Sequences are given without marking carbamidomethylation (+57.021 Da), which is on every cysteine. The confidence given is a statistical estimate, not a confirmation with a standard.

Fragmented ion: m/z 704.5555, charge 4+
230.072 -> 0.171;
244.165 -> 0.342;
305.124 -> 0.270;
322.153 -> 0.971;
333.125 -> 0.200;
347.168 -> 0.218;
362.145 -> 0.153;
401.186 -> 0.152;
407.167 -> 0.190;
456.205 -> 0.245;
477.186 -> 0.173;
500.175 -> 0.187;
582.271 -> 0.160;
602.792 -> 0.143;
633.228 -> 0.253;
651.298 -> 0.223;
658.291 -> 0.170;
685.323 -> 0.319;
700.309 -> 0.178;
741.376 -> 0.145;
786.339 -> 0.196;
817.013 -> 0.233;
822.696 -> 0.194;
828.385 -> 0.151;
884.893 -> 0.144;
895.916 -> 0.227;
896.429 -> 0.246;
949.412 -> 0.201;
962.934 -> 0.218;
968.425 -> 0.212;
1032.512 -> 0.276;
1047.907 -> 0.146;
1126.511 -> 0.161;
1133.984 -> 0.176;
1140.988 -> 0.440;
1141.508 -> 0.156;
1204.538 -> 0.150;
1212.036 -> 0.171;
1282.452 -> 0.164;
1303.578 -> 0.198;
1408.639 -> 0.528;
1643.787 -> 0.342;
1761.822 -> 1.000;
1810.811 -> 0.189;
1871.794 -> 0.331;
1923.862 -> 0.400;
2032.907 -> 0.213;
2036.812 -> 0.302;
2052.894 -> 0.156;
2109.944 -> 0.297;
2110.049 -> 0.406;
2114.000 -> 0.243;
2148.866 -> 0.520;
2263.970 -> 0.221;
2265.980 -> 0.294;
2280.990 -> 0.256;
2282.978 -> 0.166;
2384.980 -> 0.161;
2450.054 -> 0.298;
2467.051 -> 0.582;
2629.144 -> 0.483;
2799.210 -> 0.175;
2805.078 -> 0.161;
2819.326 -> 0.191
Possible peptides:
  WYGQDNTCEEYHTVGPHSCHIPK: 0.90
Mods: only the fixed ones
Calculated monoisotopic mass: 2814.1915 Da
Mass error: +0.5 ppm
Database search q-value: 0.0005
Neutral mass: 2814.193 Da
Order taken from the database: D5-C8, E9-V14, G15-H17, S18-I21, P22-K23
Annotated peaks:
230.072 -> 0.171 [?];
244.165 -> 0.342 [y_2];
305.124 -> 0.270 [?];
322.153 -> 0.971 [a_2];
333.125 -> 0.200 [?];
347.168 -> 0.218 [?];
362.145 -> 0.153 [?];
401.186 -> 0.152 [?];
407.167 -> 0.190 [b_3];
456.205 -> 0.245 [?];
477.186 -> 0.173 [?];
500.175 -> 0.187 [?];
582.271 -> 0.160 [?];
602.792 -> 0.143 [?];
633.228 -> 0.253 [b_5-NH3];
651.298 -> 0.223 [?];
658.291 -> 0.170 [?];
685.323 -> 0.319 [?];
700.309 -> 0.178 [prec-NH3++++];
741.376 -> 0.145 [y_6];
786.339 -> 0.196 [?];
817.013 -> 0.233 [?];
822.696 -> 0.194 [y_21+++];
828.385 -> 0.151 [?];
884.893 -> 0.144 [?];
895.916 -> 0.227 [y_15++];
896.429 -> 0.246 [?];
949.412 -> 0.201 [?];
962.934 -> 0.218 [?];
968.425 -> 0.212 [?];
1032.512 -> 0.276 [y_9];
1047.907 -> 0.146 [?];
1126.511 -> 0.161 [?];
1133.984 -> 0.176 [?];
1140.988 -> 0.440 [y_19++];
1141.508 -> 0.156 [?];
1204.538 -> 0.150 [?];
1212.036 -> 0.171 [?];
1282.452 -> 0.164 [?];
1303.578 -> 0.198 [?];
1408.639 -> 0.528 [?];
1643.787 -> 0.342 [y_14-H2O];
1761.822 -> 1.000 [?];
1810.811 -> 0.189 [?];
1871.794 -> 0.331 [?];
1923.862 -> 0.400 [?];
2032.907 -> 0.213 [?];
2036.812 -> 0.302 [?];
2052.894 -> 0.156 [?];
2109.944 -> 0.297 [?];
2110.049 -> 0.406 [?];
2114.000 -> 0.243 [?];
2148.866 -> 0.520 [?];
2263.970 -> 0.221 [y_19-NH3];
2265.980 -> 0.294 [?];
2280.990 -> 0.256 [y_19];
2282.978 -> 0.166 [?];
2384.980 -> 0.161 [?];
2450.054 -> 0.298 [?];
2467.051 -> 0.582 [?];
2629.144 -> 0.483 [y_22];
2799.210 -> 0.175 [?];
2805.078 -> 0.161 [?];
2819.326 -> 0.191 [?]

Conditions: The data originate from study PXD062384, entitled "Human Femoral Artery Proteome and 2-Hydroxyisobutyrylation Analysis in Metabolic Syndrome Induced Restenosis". Sample: Homo sapiens. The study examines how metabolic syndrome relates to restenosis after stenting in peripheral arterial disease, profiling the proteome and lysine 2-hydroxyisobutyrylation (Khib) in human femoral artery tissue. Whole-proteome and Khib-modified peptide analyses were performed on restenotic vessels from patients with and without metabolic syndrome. The proteins underwent trypsin digestion. Note that the instrument was timsTOF Pro. The software merged each recognised isotope cluster into one peak at charge 1.